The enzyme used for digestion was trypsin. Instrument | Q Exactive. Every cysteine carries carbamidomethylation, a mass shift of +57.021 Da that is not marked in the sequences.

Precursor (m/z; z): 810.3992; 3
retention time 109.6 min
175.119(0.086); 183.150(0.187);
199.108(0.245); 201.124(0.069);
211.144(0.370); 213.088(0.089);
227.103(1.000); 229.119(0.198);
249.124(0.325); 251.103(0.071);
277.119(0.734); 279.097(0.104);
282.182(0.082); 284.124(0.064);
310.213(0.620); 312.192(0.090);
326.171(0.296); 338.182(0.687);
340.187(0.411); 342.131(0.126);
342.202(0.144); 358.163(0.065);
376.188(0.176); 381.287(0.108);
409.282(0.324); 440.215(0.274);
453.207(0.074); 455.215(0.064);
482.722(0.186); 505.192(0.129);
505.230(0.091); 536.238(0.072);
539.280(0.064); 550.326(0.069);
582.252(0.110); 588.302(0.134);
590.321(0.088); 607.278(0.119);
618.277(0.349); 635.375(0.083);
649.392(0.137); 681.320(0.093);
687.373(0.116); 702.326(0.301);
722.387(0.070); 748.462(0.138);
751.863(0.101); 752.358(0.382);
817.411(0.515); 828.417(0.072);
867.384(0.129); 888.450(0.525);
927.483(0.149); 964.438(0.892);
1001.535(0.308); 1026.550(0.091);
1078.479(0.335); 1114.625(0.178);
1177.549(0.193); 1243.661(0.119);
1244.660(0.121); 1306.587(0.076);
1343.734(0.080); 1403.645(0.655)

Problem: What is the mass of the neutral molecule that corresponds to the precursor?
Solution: 2428.176 Da, found by subtracting 1.00728 from the m/z and multiplying the difference by 3.

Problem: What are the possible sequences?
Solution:
1. YDPEIPLVVPEVNPDAVEDYR (0.99)

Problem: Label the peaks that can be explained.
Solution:
175.119,y1
251.103,a2
279.097,b2
284.124,internal PDA
310.213,internal PLV
326.171,internal VPE
338.182,y2
340.187,internal PEI
342.131,internal DPE
409.282,internal PLVV
440.215,internal PEVN
453.207,y3
455.215,internal DPEI
482.722,y8++
505.192,b4
550.326,internal PEIPL
582.252,y4
618.277,b5
635.375,internal PLVVPE
649.392,internal PEIPLV
681.320,y5
702.326,y12++
751.863,y13++
752.358,y6
828.417,b7
867.384,y7
927.483,b8
964.438,y8
1026.550,b9
1078.479,y9
1177.549,y10
1306.587,y11
1403.645,y12
Further peaks fit a co-eluting peptide: FEVELIAPIAMEEK [z=2] - b2 277.119, b3 376.188, b4 505.230, y4 536.238, y5 607.278, y7 817.411, y8 888.450, y9 1001.535, y10 1114.625, y11 1243.661